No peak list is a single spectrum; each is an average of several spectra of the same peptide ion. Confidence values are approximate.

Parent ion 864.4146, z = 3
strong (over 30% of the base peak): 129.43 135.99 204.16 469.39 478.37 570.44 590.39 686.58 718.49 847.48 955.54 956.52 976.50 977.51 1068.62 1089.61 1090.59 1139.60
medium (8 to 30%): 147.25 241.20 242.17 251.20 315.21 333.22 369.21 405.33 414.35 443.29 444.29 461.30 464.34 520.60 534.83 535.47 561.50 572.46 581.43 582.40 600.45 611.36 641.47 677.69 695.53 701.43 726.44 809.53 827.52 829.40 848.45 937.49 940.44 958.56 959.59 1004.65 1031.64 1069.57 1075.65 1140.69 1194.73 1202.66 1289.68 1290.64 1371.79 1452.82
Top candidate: LHNVM[Oxidation]DTQIAYSLIEEQEQEGK [very high, 99%]
Calculated monoisotopic mass: 2590.2221 Da
Backbone bonds with an ion: 19 of 21
Fragment ions: 147.25 y1, 204.16 y2, 333.22 y3, 461.30 y4, 590.39 y5, 718.49 y6, 847.48 y7, 976.50 y8, 1089.61 y9, 1202.66 y10, 1289.68 y11, 1452.82 y12, 251.20 b2, 464.34 b4, 611.36 b5, 726.44 b6, 827.52 b7, 414.35 b7^2, 955.54 b8, 478.37 b8^2, 1068.62 b9, 534.83 b9^2, 1139.60 b10, 570.44 b10^2, 695.53 b12^2, 1194.73 b20^2, 315.21 y3-H2O, 443.29 y4-H2O, 444.29 y4-NH3, 701.43 y6-NH3, 829.40 y7-H2O, 958.56 y8-H2O, 809.53 b7-H2O, 686.58 b12-H2O^2, 937.49 b8-H2O or b16^2, 135.99 immonium Y, 848.45 y7 M+1, 956.52 b8 M+1, 959.59 y8-H2O M+1, 977.51 y8 M+1, 1069.57 b9 M+1, 1090.59 y9 M+1, 1140.69 b10 M+1, 1290.64 y11 M+1

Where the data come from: Taxonomy: Zea mays. Peptides were fragmented with HCD. Fragment masses are of low resolution, good to about 0.5 m/z.